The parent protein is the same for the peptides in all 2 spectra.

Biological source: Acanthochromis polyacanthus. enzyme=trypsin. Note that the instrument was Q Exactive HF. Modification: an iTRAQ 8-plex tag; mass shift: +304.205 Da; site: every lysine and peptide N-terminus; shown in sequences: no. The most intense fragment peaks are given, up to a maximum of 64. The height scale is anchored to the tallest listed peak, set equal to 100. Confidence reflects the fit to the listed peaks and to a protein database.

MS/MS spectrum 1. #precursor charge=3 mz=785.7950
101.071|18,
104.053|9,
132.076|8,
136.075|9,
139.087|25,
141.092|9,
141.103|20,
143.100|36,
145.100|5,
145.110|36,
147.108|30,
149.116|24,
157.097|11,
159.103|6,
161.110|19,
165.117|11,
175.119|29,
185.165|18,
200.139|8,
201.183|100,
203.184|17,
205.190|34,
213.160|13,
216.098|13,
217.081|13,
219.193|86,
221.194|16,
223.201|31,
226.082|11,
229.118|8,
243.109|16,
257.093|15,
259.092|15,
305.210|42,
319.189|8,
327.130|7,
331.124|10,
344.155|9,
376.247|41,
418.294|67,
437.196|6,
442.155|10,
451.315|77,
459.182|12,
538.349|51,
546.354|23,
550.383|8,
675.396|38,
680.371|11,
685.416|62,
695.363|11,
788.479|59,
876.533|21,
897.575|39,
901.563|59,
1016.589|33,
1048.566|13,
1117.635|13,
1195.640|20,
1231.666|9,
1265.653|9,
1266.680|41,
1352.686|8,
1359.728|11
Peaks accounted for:
y1 +K: 451.315
y2 +S: 538.349
y3 +F: 685.416
y5 +IV: 897.575
b1 +I: 418.294
b2 +Q: 546.354
b3 +E: 675.396
b4 +L: 788.479
b5 +I: 901.563
b6 +D: 1016.589
b7 +T: 1117.635
b9 +NQ: 1359.728
internal DTN: 331.124
internal TNQ: 344.155
internal DTNQ: 459.182
imm(Q): 101.071
tag ion: 305.210
ID: IQELIDTNQVIVFSK
Match probability: 99%
Lower-ranked matches: none

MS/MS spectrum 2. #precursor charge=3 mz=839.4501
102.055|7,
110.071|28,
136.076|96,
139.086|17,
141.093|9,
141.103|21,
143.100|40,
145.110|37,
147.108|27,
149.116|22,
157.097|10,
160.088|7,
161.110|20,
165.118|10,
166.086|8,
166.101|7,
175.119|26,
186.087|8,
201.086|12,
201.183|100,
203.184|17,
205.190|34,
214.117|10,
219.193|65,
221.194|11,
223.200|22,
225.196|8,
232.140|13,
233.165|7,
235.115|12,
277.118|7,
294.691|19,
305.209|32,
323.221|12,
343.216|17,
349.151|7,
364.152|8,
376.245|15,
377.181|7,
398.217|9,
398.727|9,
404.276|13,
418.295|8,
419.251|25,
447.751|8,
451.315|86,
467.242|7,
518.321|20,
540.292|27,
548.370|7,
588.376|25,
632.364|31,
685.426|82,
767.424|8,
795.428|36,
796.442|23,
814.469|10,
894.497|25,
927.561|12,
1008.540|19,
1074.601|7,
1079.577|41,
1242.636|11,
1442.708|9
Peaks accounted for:
y1 +K: 451.315
y2 +H: 588.376
y2++: 294.691
y3 +P: 685.426
y3++: 343.216
y4 +E: 814.469
y5 +I: 927.561
b1 +N: 419.251
b2 +V: 518.321
b3 +N: 632.364
b4 +Y: 795.428
b5 +V: 894.497
b6 +N: 1008.540
b7 +A: 1079.577
b8 +Y: 1242.636
b10 +AE: 1442.708
y4-H2O++: 398.727
internal NA: 186.087
internal AE: 201.086
internal VN: 214.117
internal EF: 277.118
internal NAY: 349.151
internal YAE: 364.152
internal VNY: 377.181
imm(E): 102.055
imm(H): 110.071
imm(Y): 136.076
tag ion: 305.209
ID: NVNYVNAYAEFIEPHK
Match probability: 99%
Lower-ranked matches: none

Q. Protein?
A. thioredoxin-disulfide reductase (NADPH) (A0A3Q1FSL3).

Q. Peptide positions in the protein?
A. IQELIDTNQVIVFSK (15-29), NVNYVNAYAEFIEPHK (225-240).

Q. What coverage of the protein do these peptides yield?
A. Coverage: 31 of 598 residues, 5%.